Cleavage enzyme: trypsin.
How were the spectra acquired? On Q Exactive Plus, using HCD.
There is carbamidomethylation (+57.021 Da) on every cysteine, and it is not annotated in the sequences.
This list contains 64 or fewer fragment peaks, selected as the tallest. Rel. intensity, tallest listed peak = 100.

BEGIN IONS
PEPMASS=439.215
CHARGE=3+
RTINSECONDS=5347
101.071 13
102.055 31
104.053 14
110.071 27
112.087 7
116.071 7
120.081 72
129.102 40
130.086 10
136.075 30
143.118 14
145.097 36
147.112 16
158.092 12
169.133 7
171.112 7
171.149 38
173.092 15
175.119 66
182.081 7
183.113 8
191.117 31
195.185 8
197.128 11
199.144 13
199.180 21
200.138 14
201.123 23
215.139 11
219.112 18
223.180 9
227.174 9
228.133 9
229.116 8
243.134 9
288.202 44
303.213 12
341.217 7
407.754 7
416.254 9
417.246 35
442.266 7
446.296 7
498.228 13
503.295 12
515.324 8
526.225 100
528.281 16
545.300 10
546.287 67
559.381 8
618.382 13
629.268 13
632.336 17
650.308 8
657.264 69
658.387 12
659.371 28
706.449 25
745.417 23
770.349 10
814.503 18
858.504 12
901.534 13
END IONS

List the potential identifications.
(-17.03)-QREEMLEEIR
Certainty: 0.99

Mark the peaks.
175.12 y1, 288.20 y2, 417.25 y3, 546.29 y4, 659.37 y5, 526.23 b4, 657.26 b5, 770.35 b6, 158.09 y1-NH3, 528.28 y4-H2O, 498.23 a4, 629.27 a5, 101.07 imm(Q), 102.06 imm(E), 104.05 imm(M), 112.09 imm(R-NH3)

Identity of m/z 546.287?
The identity of the m/z 546.287 peak is y4: the last 4 residues (EEIR), charge 1+.

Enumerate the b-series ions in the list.
b4, b5 and b6.

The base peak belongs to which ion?
m/z 526.225 = b4; the first 4 residues (QREE), charge 1+.

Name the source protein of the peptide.
Isoform 2 of Leucine-rich repeat flightless-interacting protein 1 (Lrrfip1, Q3UZ39-2), residues 359 to 368; number of other genes with the same peptide: 4.